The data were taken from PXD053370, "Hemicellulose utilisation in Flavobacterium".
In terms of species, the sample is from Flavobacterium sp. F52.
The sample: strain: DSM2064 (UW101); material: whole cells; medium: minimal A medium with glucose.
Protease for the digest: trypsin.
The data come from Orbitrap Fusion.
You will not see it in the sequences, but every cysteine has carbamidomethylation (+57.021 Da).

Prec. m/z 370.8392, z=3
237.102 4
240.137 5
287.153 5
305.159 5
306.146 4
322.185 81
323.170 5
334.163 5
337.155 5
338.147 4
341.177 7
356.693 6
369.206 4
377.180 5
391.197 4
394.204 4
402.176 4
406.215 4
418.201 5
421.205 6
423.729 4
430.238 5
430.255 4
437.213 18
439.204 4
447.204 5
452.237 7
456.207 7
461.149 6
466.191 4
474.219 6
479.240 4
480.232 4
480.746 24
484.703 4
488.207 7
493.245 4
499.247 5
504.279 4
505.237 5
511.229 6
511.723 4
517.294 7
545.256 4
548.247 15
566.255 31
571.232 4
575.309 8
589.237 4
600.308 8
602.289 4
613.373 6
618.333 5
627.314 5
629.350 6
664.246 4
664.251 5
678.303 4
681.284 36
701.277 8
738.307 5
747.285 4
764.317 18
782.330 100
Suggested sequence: AEKTDEDFR
How sure: 0.99
PTMs: none
Precursor mass error: -2.8 ppm
Bond coverage: 5 of 8
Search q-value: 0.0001
Residues whose order the peaks leave open: A1-K3, F8-R9
Assigned peaks: y2-NH3+ (305.159), y2+ (322.185), y3+ (437.213), y7-NH3++ (447.204), int. TDED (461.149), int. EKTD (474.219), y8-H2O++ (511.229), y8-NH3++ (511.723), b5+ (545.256), y4-H2O+ (548.247), y4+ (566.255), y5-NH3+ (664.251), y5+ (681.284), y6-H2O+ (764.317), y6+ (782.330)